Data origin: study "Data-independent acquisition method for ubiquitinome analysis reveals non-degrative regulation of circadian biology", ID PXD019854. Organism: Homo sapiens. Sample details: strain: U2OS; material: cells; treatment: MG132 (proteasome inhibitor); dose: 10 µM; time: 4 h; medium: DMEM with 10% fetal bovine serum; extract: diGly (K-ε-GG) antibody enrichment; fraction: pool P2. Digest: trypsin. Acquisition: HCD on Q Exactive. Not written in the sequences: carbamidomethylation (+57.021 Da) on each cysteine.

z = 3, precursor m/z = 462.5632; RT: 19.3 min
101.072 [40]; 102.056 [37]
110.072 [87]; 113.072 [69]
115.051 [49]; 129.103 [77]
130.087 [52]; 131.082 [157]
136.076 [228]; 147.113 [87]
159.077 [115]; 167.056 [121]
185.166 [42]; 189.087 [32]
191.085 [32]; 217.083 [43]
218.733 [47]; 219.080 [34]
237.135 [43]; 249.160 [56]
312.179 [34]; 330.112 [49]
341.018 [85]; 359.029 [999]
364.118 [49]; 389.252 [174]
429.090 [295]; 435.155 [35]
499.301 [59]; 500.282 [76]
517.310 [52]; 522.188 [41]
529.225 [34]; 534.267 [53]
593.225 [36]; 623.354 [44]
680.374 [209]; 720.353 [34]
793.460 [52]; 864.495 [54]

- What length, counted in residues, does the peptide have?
  It has 11 residues.

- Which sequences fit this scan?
  ASSEM(ox)ALYQK(gg)K 0.99

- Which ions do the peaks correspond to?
  y1 = 147.113, y2 = 389.252, y3 = 517.310, y4 = 680.374, y5 = 793.460, y6 = 864.495, b2 = 159.077, b5 = 522.188, b6 = 593.225, y1-18 = 129.103, y1-17 = 130.087, y3-18 = 499.301, y3-17 = 500.282, b6-64 = 529.225, a2 = 131.082, internal SEM(ox) = 364.118, internal SEM(ox)A = 435.155, internal YQK(gg) = 534.267, immonium Q = 101.072, immonium E = 102.056, immonium Y = 136.076

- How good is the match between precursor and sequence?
  The m/z should be 462.5625 in theory, so the error is +1.5 ppm.

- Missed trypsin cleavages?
  Zero missed sites.